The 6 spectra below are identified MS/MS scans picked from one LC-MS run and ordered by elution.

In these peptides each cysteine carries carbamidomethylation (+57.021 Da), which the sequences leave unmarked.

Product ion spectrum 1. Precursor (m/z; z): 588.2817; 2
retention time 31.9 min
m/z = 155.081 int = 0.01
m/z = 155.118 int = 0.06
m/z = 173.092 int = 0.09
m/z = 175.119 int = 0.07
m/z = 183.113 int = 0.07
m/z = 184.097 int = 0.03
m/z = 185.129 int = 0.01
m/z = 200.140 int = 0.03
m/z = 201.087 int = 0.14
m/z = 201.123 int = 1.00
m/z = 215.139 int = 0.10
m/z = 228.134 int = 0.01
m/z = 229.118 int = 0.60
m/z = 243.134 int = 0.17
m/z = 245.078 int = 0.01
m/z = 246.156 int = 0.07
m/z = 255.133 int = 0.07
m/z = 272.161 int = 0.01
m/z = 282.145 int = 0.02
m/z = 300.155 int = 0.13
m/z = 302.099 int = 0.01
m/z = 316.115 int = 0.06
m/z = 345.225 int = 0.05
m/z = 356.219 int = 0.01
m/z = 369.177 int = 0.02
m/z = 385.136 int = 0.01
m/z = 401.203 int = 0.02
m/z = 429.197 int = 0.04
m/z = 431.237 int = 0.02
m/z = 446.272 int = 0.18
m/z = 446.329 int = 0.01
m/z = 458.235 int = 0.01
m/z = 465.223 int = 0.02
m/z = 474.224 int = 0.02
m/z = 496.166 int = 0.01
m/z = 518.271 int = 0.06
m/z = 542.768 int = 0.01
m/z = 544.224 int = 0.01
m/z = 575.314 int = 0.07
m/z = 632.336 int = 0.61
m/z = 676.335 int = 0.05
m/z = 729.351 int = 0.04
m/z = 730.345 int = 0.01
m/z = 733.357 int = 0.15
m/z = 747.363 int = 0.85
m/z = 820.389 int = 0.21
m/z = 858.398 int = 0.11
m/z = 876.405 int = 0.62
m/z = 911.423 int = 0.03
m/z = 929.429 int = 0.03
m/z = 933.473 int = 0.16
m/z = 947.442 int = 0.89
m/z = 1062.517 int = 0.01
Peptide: N[Deamidated]LAEDGETVAR - high, 99%
Molecular formula: C47H78N14O21
Calculated monoisotopic mass: 1174.5466 Da
Bond coverage: 9 of 10
Source protein: RCC1 domain-containing protein 1 (RCCD1, A6NED2)
Taxon: Homo sapiens
Ions assigned:
| m/z | ion |
|---|---|
| 173.092 | int. AE-CO |
| 175.119 | y(1) |
| 185.129 | int. LA |
| 201.087 | int. AE |
| 201.123 | a(2) |
| 229.118 | b(2) |
| 245.078 | int. ED |
| 246.156 | y(2) |
| 272.161 | a(3) |
| 282.145 | b(3)-H2O |
| 300.155 | b(3) |
| 302.099 | int. EDG |
| 316.115 | int. AED |
| 345.225 | y(3) |
| 401.203 | a(4) |
| 429.197 | b(4) |
| 446.272 | y(4) |
| 465.223 | y(9)-H2O^2+ |
| 474.224 | y(9)^2+ |
| 544.224 | b(5) |
| 575.314 | y(5) |
| 632.336 | y(6) |
| 729.351 | y(7)-H2O |
| 747.363 | y(7) |
| 858.398 | y(8)-H2O |
| 876.405 | y(8) |
| 929.429 | y(9)-H2O |
| 947.442 | y(9) |
Likely co-fragmented peptide: LELSGSASGAAGR, charge 2, m/z 588.31; its peaks: b(2) 243.134, b(3) 356.219, y(5) 431.237, y(6) 518.271, y(8) 676.335, y(9) 733.357, y(10) 820.389, y(11) 933.473, y(12) 1062.517

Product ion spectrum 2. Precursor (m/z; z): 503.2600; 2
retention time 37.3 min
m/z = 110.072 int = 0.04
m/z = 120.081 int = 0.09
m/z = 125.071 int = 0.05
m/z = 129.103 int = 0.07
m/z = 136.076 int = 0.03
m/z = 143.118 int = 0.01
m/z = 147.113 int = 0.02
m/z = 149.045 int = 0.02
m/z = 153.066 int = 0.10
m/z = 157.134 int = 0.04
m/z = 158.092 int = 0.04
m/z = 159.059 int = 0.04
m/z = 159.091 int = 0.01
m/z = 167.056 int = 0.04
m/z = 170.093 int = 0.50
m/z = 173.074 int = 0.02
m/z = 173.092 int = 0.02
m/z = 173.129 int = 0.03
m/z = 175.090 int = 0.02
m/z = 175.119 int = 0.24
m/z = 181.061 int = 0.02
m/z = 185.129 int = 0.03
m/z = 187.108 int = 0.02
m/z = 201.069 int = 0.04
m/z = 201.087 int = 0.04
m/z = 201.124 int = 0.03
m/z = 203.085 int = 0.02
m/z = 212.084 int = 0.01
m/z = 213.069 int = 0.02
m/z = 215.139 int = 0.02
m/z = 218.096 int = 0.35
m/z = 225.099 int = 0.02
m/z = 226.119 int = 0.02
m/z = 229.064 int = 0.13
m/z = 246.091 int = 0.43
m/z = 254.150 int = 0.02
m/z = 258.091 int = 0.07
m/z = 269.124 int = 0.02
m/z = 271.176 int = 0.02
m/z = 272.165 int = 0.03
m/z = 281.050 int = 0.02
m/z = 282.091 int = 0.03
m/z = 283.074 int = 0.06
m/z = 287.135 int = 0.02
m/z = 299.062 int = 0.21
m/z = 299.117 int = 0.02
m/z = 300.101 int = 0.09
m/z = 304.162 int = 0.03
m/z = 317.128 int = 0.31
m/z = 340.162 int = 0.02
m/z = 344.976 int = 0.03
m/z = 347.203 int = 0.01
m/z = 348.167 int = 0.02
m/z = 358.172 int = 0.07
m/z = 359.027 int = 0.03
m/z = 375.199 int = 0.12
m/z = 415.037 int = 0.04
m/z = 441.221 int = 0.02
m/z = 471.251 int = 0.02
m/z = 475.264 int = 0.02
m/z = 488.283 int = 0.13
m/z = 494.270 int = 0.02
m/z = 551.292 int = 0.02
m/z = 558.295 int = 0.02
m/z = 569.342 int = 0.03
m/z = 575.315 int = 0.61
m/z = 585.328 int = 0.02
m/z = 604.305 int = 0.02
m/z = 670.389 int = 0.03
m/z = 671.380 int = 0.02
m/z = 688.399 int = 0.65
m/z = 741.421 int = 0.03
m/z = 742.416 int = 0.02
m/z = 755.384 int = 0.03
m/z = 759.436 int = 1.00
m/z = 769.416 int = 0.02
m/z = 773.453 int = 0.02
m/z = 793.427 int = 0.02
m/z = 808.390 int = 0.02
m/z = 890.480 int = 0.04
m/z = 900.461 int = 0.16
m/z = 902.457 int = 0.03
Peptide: NMALSIAER via the M+1 peak - fairly high, 90%
Molecular formula: C41H73N13O14S
Calculated monoisotopic mass: 1003.5121 Da
Bond coverage: 8 of 8
Source protein: Nuclear pore complex protein Nup93 (NUP93, Q8N1F7)
Taxon: Homo sapiens
Ions assigned:
| m/z | ion |
|---|---|
| 157.134 | int. AL-CO |
| 158.092 | y(1)-NH3 |
| 173.092 | int. AE-CO |
| 173.129 | int. LS-CO |
| 175.090 | int. MA-CO |
| 175.119 | y(1) |
| 185.129 | int. AL |
| 201.087 | int. AE |
| 201.124 | int. LS |
| 203.085 | int. MA |
| 218.096 | a(2) |
| 229.064 | b(2)-NH3 |
| 246.091 | b(2) |
| 287.135 | y(2)-NH3 |
| 299.117 | b(3)-H2O |
| 300.101 | b(3)-NH3 |
| 304.162 | y(2) |
| 317.128 | b(3) |
| 358.172 | y(3)-NH3 |
| 375.199 | y(3) |
| 471.251 | y(4)-NH3 |
| 488.283 | y(4) |
| 575.315 | y(5) |
| 670.389 | y(6)-H2O |
| 688.399 | y(6) |
| 741.421 | y(7)-H2O |
| 742.416 | y(7)-NH3 |
| 759.436 | y(7) |
| 890.480 | y(8) |

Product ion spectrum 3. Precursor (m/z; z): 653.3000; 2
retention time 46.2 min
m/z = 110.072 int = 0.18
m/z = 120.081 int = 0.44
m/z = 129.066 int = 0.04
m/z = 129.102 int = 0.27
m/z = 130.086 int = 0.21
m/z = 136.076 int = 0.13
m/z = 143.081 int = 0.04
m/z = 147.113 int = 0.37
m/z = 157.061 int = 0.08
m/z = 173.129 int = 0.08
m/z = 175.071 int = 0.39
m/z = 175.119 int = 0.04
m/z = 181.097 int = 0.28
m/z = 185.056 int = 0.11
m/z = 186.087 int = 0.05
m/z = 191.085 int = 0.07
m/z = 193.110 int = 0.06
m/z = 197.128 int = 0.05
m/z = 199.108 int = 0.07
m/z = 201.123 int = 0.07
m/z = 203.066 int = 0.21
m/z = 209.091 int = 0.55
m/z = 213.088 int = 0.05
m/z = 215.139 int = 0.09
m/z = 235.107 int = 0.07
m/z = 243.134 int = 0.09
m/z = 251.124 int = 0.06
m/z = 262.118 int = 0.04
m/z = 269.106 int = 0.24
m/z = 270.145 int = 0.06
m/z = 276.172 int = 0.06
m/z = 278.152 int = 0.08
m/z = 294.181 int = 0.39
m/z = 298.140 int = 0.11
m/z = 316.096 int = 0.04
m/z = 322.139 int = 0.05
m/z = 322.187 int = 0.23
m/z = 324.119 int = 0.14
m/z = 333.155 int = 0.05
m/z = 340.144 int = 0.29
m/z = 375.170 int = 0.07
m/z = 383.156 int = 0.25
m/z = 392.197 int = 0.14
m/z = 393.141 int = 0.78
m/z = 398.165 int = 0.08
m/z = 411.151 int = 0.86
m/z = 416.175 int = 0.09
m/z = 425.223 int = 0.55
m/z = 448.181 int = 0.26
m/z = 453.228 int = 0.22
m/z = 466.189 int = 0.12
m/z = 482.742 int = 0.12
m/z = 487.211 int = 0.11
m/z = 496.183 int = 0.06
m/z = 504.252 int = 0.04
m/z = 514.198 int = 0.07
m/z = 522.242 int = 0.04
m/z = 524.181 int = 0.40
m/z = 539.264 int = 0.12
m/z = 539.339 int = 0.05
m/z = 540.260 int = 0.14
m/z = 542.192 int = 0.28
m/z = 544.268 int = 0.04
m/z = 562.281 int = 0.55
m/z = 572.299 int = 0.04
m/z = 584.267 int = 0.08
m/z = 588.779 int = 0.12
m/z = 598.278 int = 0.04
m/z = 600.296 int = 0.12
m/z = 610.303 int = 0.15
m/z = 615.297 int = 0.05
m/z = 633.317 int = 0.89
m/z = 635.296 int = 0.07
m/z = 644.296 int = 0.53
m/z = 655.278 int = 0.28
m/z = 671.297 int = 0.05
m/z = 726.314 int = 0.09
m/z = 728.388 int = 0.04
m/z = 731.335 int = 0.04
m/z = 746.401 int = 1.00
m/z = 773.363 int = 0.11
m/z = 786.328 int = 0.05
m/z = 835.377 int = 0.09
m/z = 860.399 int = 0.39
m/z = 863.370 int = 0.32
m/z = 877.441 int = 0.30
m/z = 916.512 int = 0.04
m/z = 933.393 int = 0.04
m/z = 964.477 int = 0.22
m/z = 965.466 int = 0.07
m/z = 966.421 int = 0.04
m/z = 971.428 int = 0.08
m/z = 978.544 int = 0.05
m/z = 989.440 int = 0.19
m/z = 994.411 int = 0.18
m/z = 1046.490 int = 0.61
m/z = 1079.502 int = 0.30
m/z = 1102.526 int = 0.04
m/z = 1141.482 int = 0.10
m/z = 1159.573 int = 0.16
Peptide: EPDSMLAHMFK - high, 99%
Molecular formula: C57H88N14O17S2
Calculated monoisotopic mass: 1304.5893 Da
Bond coverage: 10 of 10
Source protein: BTB/POZ domain-containing protein KCTD9 (KCTD9, Q7L273)
Taxon: Homo sapiens
Ions assigned:
| m/z | ion |
|---|---|
| 110.072 | H immonium |
| 120.081 | F immonium |
| 129.102 | y(1)-H2O |
| 130.086 | y(1)-NH3 |
| 147.113 | y(1) |
| 175.071 | int. DS-CO |
| 185.056 | int. DS-H2O |
| 199.108 | a(2) |
| 203.066 | int. DS |
| 209.091 | b(2)-H2O |
| 213.088 | int. PD |
| 269.106 | int. HM |
| 276.172 | y(2)-H2O |
| 294.181 | y(2) |
| 322.187 | int. LAH |
| 324.119 | b(3)-H2O |
| 340.144 | int. AHM |
| 411.151 | b(4)-H2O |
| 416.175 | int. HMF |
| 425.223 | y(3) |
| 453.228 | int. MLAH |
| 482.742 | y(8)^2+ |
| 487.211 | int. AHMF |
| 540.260 | y(9)^2+ |
| 542.192 | b(5)-H2O |
| 544.268 | y(4)-H2O |
| 562.281 | y(4) |
| 588.779 | y(10)^2+ |
| 633.317 | y(5) |
| 644.296 | prec-H2O^2+ |
| 655.278 | b(6)-H2O |
| 726.314 | b(7)-H2O |
| 746.401 | y(6) |
| 863.370 | b(8)-H2O |
| 877.441 | y(7) |
| 964.477 | y(8) |
| 994.411 | b(9)-H2O |
| 1079.502 | y(9) |
| 1141.482 | b(10)-H2O |

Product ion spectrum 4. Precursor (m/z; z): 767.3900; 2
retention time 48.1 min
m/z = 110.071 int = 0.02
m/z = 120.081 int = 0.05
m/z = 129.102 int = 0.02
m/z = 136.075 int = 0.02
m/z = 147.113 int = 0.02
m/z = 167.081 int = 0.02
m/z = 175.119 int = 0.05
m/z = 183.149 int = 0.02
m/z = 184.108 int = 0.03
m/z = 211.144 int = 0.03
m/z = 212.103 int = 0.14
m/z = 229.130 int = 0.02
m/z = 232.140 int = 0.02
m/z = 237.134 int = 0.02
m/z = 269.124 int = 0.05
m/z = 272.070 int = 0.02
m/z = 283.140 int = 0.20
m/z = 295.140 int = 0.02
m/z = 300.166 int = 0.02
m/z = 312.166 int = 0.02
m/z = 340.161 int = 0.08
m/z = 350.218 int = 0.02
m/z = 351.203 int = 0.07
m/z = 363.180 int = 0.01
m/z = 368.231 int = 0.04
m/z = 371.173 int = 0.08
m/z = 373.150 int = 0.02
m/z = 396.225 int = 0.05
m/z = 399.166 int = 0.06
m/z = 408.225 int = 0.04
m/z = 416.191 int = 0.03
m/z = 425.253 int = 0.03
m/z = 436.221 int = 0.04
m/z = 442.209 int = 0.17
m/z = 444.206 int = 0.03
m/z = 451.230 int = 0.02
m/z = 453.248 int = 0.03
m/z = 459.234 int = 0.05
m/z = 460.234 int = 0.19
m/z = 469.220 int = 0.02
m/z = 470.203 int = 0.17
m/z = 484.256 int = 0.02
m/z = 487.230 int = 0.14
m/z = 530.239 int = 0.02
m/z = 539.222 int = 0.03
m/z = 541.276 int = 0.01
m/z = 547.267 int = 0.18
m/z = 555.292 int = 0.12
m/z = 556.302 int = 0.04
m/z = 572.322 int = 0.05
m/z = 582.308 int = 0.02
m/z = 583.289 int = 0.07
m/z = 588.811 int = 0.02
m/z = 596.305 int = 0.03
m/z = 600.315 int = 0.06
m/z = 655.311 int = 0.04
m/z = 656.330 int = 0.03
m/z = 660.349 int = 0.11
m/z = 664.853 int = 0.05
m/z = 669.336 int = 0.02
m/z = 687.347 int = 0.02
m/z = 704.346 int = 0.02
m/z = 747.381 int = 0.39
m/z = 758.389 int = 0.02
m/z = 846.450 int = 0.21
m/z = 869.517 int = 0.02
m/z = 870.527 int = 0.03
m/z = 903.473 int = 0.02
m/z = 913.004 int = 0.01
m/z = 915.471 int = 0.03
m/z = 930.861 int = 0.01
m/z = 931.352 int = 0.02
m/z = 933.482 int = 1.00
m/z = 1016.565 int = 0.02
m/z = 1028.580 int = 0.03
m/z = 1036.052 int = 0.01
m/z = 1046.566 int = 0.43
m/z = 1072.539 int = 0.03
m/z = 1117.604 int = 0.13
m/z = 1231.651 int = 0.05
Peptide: FGPNAISVSLSPMGR via the M+1 peak - fairly high, 90%
Molecular formula: C67H109N19O20S
Calculated monoisotopic mass: 1531.7817 Da
Bond coverage: 13 of 14
Source protein: Activating molecule in BECN1-regulated autophagy protein 1 (AMBRA1, Q9C0C7)
Taxon: Homo sapiens
Ions assigned:
| m/z | ion |
|---|---|
| 120.081 | F immonium |
| 175.119 | y(1) |
| 184.108 | int. PN-CO |
| 212.103 | int. PN |
| 232.140 | y(2) |
| 269.124 | int. GPN |
| 283.140 | int. PNA |
| 340.161 | int. GPNA |
| 363.180 | y(3) |
| 396.225 | int. PNAI |
| 399.166 | b(4)-NH3 |
| 416.191 | b(4) |
| 459.234 | a(5) |
| 460.234 | y(4) |
| 469.220 | b(5)-H2O |
| 470.203 | b(5)-NH3 |
| 487.230 | b(5) |
| 530.239 | y(5)-NH3 |
| 547.267 | y(5) |
| 572.322 | a(6) |
| 582.308 | b(6)-H2O |
| 583.289 | b(6)-NH3 |
| 600.315 | b(6) |
| 660.349 | y(6) |
| 664.853 | y(13)^2+ |
| 669.336 | b(7)-H2O |
| 687.347 | b(7) |
| 747.381 | y(7) |
| 758.389 | prec-NH3^2+ |
| 846.450 | y(8) |
| 915.471 | y(9)-H2O |
| 933.482 | y(9) |
| 1046.566 | y(10) |
| 1117.604 | y(11) |
| 1231.651 | y(12) |

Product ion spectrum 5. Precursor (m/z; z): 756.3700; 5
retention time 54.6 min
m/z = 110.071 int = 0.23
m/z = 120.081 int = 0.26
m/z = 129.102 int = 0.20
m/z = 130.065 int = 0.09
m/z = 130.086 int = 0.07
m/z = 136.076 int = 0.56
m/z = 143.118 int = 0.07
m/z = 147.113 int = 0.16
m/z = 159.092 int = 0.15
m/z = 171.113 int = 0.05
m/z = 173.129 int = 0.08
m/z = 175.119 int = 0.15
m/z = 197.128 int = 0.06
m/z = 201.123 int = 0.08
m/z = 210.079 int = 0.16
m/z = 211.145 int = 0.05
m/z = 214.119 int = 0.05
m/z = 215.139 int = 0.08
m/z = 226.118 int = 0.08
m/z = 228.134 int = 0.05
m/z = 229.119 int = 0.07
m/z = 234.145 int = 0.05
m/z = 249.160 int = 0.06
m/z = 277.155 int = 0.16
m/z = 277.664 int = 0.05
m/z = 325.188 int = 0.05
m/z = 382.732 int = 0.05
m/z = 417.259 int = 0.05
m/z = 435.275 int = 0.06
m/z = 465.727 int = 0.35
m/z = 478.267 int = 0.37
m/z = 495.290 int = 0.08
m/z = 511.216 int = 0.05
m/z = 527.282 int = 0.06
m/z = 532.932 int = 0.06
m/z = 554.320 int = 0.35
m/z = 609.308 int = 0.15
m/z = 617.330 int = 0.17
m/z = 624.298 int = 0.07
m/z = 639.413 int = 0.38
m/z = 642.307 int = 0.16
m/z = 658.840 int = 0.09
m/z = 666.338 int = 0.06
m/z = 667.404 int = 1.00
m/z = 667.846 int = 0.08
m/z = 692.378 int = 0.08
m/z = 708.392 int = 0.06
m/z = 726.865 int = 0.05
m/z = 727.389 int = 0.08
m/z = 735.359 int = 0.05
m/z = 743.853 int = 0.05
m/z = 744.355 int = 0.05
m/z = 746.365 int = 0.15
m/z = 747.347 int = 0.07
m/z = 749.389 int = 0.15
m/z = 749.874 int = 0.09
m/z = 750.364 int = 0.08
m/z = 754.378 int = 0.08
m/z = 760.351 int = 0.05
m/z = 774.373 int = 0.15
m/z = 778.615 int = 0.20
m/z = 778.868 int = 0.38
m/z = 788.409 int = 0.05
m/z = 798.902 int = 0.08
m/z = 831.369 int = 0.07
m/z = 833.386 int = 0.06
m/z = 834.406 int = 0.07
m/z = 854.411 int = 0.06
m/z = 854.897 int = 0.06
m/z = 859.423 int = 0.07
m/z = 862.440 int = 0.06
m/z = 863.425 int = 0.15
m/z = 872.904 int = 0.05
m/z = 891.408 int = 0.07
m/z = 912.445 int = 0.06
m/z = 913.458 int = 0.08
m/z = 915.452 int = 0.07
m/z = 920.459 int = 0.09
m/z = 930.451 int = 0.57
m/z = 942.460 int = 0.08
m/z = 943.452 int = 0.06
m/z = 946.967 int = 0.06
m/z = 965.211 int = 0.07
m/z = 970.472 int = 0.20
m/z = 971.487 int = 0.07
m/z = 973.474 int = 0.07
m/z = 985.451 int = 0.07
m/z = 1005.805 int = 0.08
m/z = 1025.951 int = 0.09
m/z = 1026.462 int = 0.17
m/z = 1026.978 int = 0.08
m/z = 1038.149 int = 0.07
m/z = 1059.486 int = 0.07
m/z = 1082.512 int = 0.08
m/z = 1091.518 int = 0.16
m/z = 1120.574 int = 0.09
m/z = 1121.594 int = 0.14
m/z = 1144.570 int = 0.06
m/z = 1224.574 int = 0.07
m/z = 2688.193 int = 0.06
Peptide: RIFHLPPQEDTYVEVDLEHEWTIPSHMPFSK - fairly high, 90%
Molecular formula: C174H253N43O50S
Calculated monoisotopic mass: 3776.8297 Da
Bond coverage: 22 of 30
Source protein: Multifunctional protein CAD (CAD, P27708)
Taxon: Homo sapiens
Ions assigned:
| m/z | ion |
|---|---|
| 110.071 | H immonium |
| 120.081 | F immonium |
| 129.102 | y(1)-H2O |
| 130.086 | y(1)-NH3 |
| 136.076 | Y immonium |
| 147.113 | y(1) |
| 159.092 | W immonium |
| 197.128 | int. TI-H2O |
| 201.123 | int. VE-CO |
| 211.145 | int. LP |
| 215.139 | int. TI |
| 226.118 | int. PQ |
| 229.119 | int. VE |
| 234.145 | y(2) |
| 277.664 | b(4)^2+ |
| 382.732 | b(6)^2+ |
| 417.259 | b(3) |
| 465.727 | y(8)^2+ |
| 478.267 | y(4) |
| 495.290 | b(8)^2+ |
| 532.932 | y(13)^3+ |
| 554.320 | b(4) |
| 609.308 | y(5) |
| 617.330 | b(10)^2+ |
| 639.413 | a(5) |
| 658.840 | b(11)-H2O^2+ |
| 667.404 | b(5) |
| 667.846 | b(11)^2+ |
| 746.365 | y(6) |
| 749.389 | b(12)^2+ |
| 798.902 | b(13)^2+ |
| 833.386 | y(7) |
| 854.411 | y(14)-H2O^2+ |
| 854.897 | y(14)-NH3^2+ |
| 863.425 | b(14)^2+ |
| 912.445 | b(22)^3+ |
| 930.451 | y(8) |
| 970.472 | b(16)^2+ |
| 1026.978 | y(17)^2+ |
| 1082.512 | y(18)-H2O^2+ |
| 1091.518 | y(18)^2+ |
| 1144.570 | y(10) |
| 1224.574 | b(20)^2+ |

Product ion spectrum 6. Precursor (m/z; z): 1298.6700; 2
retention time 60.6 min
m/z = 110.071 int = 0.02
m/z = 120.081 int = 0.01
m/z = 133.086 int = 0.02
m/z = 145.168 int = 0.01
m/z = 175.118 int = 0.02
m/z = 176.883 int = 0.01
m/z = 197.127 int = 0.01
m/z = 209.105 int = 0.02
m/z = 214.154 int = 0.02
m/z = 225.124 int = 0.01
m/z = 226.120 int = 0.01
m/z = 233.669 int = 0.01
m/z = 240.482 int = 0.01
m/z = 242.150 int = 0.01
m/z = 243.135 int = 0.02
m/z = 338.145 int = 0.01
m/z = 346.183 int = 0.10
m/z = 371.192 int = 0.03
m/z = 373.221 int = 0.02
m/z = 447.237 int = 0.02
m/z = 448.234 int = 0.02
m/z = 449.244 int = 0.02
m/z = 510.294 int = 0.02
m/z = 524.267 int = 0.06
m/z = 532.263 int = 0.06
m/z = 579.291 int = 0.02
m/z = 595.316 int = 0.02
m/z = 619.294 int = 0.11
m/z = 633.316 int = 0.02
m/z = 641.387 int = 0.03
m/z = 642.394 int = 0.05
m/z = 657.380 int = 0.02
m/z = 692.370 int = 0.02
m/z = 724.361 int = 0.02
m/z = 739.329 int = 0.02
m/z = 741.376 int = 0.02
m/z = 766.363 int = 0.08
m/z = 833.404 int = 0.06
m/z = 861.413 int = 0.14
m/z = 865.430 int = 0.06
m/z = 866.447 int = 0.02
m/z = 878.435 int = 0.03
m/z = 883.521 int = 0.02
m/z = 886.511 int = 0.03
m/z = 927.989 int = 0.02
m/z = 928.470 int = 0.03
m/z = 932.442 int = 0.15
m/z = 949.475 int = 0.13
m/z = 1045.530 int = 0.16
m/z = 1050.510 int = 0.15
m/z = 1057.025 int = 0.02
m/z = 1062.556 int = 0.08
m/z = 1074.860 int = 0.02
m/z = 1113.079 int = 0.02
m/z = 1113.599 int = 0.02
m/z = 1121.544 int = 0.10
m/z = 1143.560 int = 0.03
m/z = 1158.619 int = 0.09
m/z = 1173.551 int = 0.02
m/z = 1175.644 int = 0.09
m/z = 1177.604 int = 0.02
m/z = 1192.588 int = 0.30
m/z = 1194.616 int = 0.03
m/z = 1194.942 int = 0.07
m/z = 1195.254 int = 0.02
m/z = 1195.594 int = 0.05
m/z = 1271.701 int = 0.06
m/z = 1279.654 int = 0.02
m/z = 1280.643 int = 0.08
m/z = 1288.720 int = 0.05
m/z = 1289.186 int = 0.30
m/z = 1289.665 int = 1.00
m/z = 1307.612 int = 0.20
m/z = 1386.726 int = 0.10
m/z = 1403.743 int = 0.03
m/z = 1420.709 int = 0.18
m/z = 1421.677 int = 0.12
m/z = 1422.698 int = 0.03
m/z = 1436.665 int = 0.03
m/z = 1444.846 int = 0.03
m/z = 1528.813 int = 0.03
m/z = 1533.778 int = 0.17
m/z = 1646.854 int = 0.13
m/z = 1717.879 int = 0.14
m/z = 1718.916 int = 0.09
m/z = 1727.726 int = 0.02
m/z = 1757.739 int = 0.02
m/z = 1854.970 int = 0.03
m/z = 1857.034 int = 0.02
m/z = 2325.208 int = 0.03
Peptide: QLELGAEHALLLDAAGQVFSWGGGR via the M+1 peak - fairly high, 90%
Molecular formula: C116H179N33O35
Calculated monoisotopic mass: 2594.3241 Da
Bond coverage: 17 of 24
Source protein: RCC1 domain-containing protein 1 (RCCD1, A6NED2)
Taxon: Homo sapiens
Ions assigned:
| m/z | ion |
|---|---|
| 110.071 | H immonium |
| 120.081 | F immonium |
| 175.118 | y(1) |
| 209.105 | int. HA |
| 214.154 | a(2) |
| 225.124 | b(2)-NH3 |
| 242.150 | b(2) |
| 243.135 | int. LE |
| 338.145 | int. AEH |
| 346.183 | y(4) |
| 371.192 | b(3) |
| 524.267 | b(5)-NH3 |
| 532.263 | y(5) |
| 595.316 | b(6)-NH3 |
| 619.294 | y(6) |
| 724.361 | b(7)-NH3 |
| 741.376 | b(7) |
| 766.363 | y(7) |
| 861.413 | b(8)-NH3 |
| 865.430 | y(8) |
| 878.435 | b(8) |
| 927.989 | y(18)^2+ |
| 932.442 | b(9)-NH3 |
| 949.475 | b(9) |
| 1045.530 | b(10)-NH3 |
| 1050.510 | y(10) |
| 1062.556 | b(10) |
| 1113.079 | y(22)^2+ |
| 1121.544 | y(11) |
| 1158.619 | b(11)-NH3 |
| 1175.644 | b(11) |
| 1177.604 | y(23)^2+ |
| 1192.588 | y(12) |
| 1271.701 | b(12)-NH3 |
| 1288.720 | b(12) |
| 1289.665 | prec-NH3^2+ |
| 1307.612 | y(13) |
| 1386.726 | b(13)-NH3 |
| 1403.743 | b(13) |
| 1420.709 | y(14) |
| 1528.813 | b(15)-NH3 |
| 1533.778 | y(15) |
| 1646.854 | y(16) |
| 1717.879 | y(17) |
| 1854.970 | y(18) |

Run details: The sample was sourced from Homo sapiens. The protease used was trypsin. Fragmentation technique: HCD.